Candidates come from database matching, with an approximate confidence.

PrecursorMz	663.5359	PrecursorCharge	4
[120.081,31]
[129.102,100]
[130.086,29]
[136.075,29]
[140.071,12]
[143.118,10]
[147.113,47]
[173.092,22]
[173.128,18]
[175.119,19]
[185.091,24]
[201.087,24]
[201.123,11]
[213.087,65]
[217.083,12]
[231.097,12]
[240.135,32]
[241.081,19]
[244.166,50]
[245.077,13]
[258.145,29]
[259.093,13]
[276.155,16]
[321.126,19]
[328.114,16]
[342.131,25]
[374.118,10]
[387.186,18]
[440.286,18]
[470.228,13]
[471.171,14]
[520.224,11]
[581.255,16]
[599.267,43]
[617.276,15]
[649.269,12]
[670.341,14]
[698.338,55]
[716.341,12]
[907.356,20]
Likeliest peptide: ETEKEVPDEEAEETKEEEDEEK
How sure: probable
Modified residues: none | Calculated monoisotopic mass: 2650.1141 Da | Bonds covered: 8 of 21 | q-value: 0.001 | Taxon: Aspergillus fumigatus | Precursor neutral mass: 2650.114 Da
Peak labels: {"129.102": "y1-H2O", "130.086": "y1-NH3", "147.113": "y1", "173.092": "internal EA-CO", "201.087": "internal EA", "213.087": "b2-H2O", "217.083": "internal DE-CO", "231.097": "b2", "241.081": "internal EE-H2O", "245.077": "internal DE", "258.145": "y2-H2O", "259.093": "internal EE", "276.155": "y2", "342.131": "b3-H2O", "374.118": "internal DEE", "387.186": "y3-H2O", "470.228": "b4-H2O", "471.171": "internal PDEE", "520.224": "y4", "599.267": "b5-H2O", "617.276": "b5", "649.269": "y5", "698.338": "b6-H2O", "716.341": "b6", "907.356": "y7"}

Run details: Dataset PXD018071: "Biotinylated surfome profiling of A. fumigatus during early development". Origin (species): Aspergillus fumigatus CEA10. Conditions of this sample: strain: CEA10; extract: SDS buffer extract. The digesting enzyme was trypsin. Data acquired on Q Exactive HF.